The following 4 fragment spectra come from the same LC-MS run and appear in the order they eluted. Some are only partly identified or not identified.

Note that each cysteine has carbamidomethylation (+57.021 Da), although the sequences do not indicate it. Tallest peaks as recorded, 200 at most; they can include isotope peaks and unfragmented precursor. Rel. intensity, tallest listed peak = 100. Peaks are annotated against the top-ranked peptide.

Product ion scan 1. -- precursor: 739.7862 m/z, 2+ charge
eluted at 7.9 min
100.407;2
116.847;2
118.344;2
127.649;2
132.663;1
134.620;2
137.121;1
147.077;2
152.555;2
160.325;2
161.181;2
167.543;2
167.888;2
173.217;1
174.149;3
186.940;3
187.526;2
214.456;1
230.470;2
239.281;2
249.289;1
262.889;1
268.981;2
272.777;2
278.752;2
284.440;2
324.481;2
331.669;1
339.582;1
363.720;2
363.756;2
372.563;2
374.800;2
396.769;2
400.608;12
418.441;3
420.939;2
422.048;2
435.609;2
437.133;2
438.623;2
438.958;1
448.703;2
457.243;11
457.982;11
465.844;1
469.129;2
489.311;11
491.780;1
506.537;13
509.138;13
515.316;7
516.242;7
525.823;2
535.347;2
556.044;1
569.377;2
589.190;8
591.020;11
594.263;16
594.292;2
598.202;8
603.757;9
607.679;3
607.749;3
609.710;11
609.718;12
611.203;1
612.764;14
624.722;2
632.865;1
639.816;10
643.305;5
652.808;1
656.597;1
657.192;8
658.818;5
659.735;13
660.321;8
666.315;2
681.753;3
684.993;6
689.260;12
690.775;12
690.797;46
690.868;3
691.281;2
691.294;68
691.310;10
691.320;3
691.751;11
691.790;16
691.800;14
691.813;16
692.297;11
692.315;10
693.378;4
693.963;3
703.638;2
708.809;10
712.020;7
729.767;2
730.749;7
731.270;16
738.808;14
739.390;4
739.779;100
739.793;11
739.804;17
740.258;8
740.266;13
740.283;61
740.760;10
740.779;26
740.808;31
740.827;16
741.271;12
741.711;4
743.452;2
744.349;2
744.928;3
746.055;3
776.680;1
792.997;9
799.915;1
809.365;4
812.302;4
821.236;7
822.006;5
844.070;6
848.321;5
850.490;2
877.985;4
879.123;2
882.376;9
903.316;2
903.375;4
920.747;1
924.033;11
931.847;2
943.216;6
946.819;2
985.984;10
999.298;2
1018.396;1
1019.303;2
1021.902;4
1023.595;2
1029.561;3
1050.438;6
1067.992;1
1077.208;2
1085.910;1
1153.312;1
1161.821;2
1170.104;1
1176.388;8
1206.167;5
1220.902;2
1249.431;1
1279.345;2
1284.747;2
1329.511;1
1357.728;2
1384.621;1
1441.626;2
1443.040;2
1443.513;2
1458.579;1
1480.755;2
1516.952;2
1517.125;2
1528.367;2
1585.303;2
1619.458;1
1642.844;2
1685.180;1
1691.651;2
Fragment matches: no assignments
Putative peptide: unidentified
Observed mass: 1477.558 Da

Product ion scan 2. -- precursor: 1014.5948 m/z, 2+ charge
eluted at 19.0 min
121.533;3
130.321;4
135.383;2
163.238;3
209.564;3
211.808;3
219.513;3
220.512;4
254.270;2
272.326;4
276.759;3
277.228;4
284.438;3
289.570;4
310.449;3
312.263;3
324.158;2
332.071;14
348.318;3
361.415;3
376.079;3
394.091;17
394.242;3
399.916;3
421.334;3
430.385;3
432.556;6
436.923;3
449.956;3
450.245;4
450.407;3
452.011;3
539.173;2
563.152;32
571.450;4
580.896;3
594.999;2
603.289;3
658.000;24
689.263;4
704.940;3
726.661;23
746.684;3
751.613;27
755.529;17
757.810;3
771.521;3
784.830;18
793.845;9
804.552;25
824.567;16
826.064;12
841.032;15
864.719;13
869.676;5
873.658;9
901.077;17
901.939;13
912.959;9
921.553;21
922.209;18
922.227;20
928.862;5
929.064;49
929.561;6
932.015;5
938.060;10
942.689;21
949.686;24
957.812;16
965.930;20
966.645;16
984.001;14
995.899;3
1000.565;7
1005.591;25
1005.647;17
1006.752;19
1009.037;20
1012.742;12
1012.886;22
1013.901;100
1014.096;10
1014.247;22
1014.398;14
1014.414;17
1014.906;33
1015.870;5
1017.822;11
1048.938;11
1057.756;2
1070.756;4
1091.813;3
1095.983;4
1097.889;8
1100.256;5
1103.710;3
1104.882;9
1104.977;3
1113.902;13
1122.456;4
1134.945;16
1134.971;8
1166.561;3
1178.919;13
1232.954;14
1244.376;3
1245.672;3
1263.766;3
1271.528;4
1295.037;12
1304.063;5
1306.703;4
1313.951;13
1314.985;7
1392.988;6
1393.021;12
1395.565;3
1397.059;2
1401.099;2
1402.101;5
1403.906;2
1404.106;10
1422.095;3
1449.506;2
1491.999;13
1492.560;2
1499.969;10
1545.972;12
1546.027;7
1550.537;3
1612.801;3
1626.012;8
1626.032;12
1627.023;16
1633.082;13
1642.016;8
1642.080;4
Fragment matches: no assignments
Putative peptide: no confident match
Observed mass: 2027.175 Da

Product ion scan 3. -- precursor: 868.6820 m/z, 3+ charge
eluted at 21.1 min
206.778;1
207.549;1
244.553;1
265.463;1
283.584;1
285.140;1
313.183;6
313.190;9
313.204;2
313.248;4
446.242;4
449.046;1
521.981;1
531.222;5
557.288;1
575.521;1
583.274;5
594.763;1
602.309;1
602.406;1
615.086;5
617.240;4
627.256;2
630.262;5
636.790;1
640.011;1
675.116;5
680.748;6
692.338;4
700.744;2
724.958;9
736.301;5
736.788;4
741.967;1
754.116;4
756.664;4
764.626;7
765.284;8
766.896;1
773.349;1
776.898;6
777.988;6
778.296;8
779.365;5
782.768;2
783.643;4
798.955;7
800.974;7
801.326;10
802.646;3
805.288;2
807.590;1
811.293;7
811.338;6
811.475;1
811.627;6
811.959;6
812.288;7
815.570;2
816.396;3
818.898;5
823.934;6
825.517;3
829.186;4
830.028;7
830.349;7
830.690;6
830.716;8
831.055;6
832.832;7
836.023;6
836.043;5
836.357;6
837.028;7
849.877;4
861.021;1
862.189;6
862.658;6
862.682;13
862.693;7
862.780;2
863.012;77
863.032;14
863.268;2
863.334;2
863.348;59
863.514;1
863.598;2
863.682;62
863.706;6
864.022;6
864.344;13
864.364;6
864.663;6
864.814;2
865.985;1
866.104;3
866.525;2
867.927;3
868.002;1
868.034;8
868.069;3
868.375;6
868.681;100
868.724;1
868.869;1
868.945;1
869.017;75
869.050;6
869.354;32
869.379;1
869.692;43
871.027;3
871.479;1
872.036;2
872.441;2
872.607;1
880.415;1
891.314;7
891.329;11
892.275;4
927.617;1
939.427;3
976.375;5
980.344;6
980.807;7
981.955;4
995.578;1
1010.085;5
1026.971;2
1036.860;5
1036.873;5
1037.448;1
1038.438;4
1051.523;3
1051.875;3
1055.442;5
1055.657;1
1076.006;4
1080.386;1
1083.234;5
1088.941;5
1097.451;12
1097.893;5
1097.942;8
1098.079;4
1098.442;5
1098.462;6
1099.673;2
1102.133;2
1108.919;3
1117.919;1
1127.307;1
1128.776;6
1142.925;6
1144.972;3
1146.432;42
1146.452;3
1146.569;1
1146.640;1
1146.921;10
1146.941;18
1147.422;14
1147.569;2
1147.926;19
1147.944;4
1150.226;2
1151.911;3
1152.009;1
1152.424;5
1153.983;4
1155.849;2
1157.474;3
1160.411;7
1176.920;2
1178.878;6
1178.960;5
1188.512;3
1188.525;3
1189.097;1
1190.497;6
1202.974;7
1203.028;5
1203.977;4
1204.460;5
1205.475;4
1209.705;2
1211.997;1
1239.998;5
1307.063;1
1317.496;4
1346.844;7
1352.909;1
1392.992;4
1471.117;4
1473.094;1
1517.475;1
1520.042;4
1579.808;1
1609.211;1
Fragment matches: no assignments
Putative peptide: no peptide assigned
Observed mass: 2603.024 Da

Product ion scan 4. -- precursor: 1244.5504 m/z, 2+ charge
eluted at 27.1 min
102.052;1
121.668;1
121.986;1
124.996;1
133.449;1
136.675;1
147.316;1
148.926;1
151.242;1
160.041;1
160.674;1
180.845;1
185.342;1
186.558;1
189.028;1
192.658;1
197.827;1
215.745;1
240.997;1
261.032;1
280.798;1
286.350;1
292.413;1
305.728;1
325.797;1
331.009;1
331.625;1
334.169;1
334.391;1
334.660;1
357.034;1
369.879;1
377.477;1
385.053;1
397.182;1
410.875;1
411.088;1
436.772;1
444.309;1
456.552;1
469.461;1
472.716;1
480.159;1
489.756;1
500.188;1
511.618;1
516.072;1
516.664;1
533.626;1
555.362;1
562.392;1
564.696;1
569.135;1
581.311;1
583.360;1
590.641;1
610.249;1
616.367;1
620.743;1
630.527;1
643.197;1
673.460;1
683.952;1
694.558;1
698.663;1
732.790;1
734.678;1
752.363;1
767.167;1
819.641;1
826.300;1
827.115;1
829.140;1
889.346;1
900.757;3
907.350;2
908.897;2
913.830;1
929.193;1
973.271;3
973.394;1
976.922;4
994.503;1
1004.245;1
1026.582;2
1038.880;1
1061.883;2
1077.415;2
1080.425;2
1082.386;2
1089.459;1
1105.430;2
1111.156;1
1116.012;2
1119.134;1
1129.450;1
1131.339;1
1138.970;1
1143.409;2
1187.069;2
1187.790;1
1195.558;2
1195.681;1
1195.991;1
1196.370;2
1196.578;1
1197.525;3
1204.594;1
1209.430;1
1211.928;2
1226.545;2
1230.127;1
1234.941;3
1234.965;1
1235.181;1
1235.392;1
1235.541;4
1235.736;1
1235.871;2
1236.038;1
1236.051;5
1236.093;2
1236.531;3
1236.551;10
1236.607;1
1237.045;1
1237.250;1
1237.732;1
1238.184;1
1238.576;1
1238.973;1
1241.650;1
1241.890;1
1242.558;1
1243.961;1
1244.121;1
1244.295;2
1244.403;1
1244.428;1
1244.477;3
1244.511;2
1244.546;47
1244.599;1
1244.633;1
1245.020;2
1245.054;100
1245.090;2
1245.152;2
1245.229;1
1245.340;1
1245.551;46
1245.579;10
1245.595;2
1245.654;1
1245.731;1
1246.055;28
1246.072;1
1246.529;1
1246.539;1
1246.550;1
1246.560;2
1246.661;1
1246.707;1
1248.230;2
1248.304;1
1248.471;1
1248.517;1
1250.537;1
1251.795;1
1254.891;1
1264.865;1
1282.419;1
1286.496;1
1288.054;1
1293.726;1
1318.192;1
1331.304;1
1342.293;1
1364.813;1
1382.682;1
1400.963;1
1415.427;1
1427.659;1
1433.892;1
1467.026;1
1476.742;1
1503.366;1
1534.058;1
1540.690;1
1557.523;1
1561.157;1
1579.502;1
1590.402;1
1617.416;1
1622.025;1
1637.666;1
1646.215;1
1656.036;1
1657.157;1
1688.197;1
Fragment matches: no assignments
Putative peptide: no peptide assigned
Observed mass: 2487.086 Da

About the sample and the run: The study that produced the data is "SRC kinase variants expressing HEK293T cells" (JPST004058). The sample analysed here came from Homo sapiens. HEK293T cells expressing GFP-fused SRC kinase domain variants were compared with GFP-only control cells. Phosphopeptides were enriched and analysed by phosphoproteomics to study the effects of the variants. Sample details: strain: HEK293T; material: cell lysate; extract: TiO2 phosphopeptide enrichment. The sample was digested using trypsin.